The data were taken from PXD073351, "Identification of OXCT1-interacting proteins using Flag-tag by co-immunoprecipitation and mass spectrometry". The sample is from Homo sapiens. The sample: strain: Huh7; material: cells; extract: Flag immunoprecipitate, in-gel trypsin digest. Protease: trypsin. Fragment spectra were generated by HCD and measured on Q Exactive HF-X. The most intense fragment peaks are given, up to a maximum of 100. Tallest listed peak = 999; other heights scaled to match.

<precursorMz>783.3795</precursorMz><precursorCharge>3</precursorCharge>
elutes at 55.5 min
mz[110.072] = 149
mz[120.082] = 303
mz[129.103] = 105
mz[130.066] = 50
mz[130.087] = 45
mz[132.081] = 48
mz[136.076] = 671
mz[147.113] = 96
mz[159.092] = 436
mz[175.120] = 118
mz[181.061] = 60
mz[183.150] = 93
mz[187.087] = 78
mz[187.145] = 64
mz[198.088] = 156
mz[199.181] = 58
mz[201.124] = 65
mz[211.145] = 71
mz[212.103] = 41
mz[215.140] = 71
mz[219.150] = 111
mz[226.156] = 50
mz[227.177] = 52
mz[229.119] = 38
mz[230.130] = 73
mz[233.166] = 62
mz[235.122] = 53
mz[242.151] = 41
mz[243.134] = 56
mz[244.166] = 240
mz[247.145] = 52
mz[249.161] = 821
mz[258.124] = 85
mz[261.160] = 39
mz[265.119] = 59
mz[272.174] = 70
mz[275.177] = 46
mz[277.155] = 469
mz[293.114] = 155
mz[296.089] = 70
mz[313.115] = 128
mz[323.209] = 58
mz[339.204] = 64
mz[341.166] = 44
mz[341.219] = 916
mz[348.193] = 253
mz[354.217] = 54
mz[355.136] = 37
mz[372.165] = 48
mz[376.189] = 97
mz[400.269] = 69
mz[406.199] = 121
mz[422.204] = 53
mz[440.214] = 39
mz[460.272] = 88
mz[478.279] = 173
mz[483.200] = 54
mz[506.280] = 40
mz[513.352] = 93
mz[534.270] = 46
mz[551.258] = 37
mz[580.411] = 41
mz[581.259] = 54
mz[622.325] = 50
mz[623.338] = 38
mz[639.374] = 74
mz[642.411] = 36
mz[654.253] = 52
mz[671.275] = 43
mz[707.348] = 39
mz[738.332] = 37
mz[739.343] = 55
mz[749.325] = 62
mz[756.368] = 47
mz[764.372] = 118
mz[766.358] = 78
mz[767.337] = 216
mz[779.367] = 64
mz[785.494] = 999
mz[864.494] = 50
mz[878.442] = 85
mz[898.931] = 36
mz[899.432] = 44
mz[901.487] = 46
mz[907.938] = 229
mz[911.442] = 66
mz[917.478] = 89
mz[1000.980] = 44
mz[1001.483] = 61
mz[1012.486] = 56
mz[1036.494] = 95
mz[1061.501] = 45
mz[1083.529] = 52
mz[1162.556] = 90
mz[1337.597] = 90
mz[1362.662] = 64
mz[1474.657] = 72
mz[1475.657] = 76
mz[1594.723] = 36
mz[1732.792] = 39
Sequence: no peptide assigned